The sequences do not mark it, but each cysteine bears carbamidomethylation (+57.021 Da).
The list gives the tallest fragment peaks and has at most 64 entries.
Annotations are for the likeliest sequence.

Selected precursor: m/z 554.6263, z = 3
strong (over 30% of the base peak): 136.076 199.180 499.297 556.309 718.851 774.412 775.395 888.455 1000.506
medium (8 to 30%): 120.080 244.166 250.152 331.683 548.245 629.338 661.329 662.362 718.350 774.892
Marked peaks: y_4 at 499.297 | y_4++ at 250.152 | y_5 at 662.362 | y_5++ at 331.683 | y_7 at 888.455 | y_11++ at 718.350 | y_12++ at 774.892 | b_6 at 774.412 | b_8 at 1000.506 | a_2 at 199.180 | internal ERFD at 548.245 | Imm-F at 120.080 | Imm-Y at 136.076 | y_12++ M+1 at 775.395
Plausible peptides:
  IIERFDPEYPQVR, probability 0.90
Formula: C76H116N20O22 | Calculated mass: 1660.8573 Da | Matched intensity: 78% | Cleavages seen: 5 of 12 | Measured neutral mass: 1660.857 Da | Stretches of unproven order: E3-D6, P7-E8, P10-R13

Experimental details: The sample: material: biological traces on historical clothing; extract: SDS-PAGE single band, trypsin digest. The sample was digested using trypsin. Spectrometer: Orbitrap Astral.